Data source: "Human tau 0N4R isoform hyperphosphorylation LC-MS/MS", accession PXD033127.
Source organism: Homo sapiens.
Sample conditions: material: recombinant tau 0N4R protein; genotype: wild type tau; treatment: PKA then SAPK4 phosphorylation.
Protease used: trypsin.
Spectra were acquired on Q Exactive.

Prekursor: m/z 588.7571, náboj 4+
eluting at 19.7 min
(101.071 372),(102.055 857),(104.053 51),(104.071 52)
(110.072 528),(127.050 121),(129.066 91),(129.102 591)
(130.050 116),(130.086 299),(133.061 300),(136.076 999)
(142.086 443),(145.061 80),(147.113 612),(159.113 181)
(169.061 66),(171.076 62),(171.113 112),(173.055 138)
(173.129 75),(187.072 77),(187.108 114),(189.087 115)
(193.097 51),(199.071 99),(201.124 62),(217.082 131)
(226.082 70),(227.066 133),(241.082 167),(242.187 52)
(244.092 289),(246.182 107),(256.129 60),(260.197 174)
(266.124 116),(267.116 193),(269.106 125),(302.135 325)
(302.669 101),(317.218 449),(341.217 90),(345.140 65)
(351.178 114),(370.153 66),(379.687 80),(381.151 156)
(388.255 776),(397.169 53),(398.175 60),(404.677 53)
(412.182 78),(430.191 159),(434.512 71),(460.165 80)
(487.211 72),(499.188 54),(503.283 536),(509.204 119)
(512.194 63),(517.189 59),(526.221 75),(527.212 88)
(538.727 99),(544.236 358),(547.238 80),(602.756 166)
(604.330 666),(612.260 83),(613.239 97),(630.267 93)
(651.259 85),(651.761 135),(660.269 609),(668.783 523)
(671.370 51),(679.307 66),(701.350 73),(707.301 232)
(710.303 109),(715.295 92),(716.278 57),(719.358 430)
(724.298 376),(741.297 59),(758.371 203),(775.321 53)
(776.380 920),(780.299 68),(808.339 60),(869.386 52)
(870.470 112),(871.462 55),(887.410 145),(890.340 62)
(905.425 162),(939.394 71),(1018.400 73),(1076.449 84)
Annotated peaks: 136.076 imm Y | 776.380 y8 | 102.055 imm E | 388.255 y4 | 604.330 y6 | 147.113 y1 | 660.269 b11++ | 129.102 y1-H2O | 503.283 y5 | 110.072 imm H | 317.218 y3 | 719.358 y7 | 724.298 b12++ | 101.071 imm Q | 544.236 b5 | 302.135 b2 | 130.086 y1-NH3 | 244.092 DQ internal | 707.301 b6 | 758.371 y8-H2O | 159.113 y3++ | 260.197 y2 | 602.756 b10++ | 905.425 y9 | 430.191 b3 | 381.151 HQD internal | 887.410 y9-H2O | 173.055 GD internal | 651.761 b11-NH3++ | 217.082 DT internal | 269.106 MH internal | 266.124 HQ internal | 189.087 DT-CO internal | 351.178 y7-H2O++ | 171.113 GL internal | 302.669 y6++ | 538.727 b9++ | 199.071 DT-H2O internal | 630.267 y12-NH3++ | 715.295 b12-H2O++ | 129.066 AG internal | 527.212 b5-NH3 | 651.259 b11-H2O++ | 1076.449 b9 | 379.687 y8-H2O++ | 145.061 GD-CO internal | 412.182 b3-H2O | 187.072 EG internal | 526.221 b13+++ | 701.350 y7-H2O | 1018.400 b18++ | 487.211 b4 | 939.394 b8 | 679.307 a6 | 370.153 TMH internal | 169.061 EG-H2O internal | 345.140 TDAG internal | 512.194 MHQD internal | 404.677 b7++ | 242.187 y2-H2O | 104.053 imm M
Rank 1: K[+58.0055]DQGGYTMHQDQEGDTDAGLK, 0.70